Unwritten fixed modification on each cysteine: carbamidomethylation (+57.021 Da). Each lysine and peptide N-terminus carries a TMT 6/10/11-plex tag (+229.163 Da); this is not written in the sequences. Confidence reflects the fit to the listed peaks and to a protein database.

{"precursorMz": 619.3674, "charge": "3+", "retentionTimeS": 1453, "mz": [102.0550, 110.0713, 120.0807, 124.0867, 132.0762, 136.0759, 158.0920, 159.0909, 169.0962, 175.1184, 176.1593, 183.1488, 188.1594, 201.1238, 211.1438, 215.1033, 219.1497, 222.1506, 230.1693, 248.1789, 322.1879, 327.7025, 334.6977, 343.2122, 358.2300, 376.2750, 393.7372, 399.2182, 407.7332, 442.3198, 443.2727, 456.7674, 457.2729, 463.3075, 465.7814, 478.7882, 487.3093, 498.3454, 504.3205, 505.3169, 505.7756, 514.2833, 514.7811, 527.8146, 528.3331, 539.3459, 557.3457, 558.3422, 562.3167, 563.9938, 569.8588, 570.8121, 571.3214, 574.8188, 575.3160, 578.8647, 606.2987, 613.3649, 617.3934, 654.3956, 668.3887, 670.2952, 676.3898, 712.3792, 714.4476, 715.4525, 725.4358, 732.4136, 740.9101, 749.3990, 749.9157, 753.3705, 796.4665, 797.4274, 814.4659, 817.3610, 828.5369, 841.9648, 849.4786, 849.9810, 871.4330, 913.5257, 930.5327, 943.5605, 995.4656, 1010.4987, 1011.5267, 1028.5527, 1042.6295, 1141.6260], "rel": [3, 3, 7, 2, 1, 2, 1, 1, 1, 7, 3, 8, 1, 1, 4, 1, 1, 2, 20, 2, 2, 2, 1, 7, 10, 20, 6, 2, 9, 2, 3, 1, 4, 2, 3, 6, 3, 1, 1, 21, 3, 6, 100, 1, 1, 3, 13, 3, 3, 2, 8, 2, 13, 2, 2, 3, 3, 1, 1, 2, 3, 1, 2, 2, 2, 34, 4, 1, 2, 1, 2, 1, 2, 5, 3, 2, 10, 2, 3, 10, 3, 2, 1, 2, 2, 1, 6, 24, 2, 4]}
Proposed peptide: GRIEEVDLPLEK - near certain
Mods: only the fixed ones | Molecular formula: C77[13C]8H144N18[15N]2O25 | Calculated mass: 1855.0821 Da | Precursor mass error: -0.9 ppm | Share of listed intensity explained: 67% | Species: Gallus gallus | Neutral mass: 1855.080 Da | Order not shown by the fragments: G1-R2, I3-E4, P9-L10
Assignments: 376.2750 = y1, 505.3169 = y2, 715.4525 = y4, 358.2300 = y4^2+, 828.5369 = y5, 943.5605 = y6, 1042.6295 = y7, 222.1506 = b2^2+, 343.2122 = b4^2+, 814.4659 = b5, 407.7332 = b5^2+, 913.5257 = b6, 1028.5527 = b7, 514.7811 = b7^2+, 571.3214 = b8^2+, 676.3898 = b10^2+, 740.9101 = b11^2+, 487.3093 = y2-H2O, 539.3459 = b3-NH3, 668.3887 = b4-NH3, 334.6977 = b4-NH3^2+, 797.4274 = b5-NH3, 399.2182 = b5-NH3^2+, 1011.5267 = b7-NH3, 505.7756 = b7-H2O^2+, 562.3167 = b8-H2O^2+, 613.3649 = precursor-H2O^3+, 183.1488 = internal LP-CO, 211.1438 = internal LP, 215.1033 = internal VD, 102.0550 = imm E, 230.1693 = cleaved tag

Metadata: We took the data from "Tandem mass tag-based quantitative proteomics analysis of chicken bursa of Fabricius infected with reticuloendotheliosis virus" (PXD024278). Organism(s): Gallus gallus. Sample conditions: strain: specific-pathogen-free chicken; material: bursa of Fabricius; fraction: 8. The sample was digested using trypsin. Fragmentation was carried out by HCD, with Q Exactive Plus as the instrument.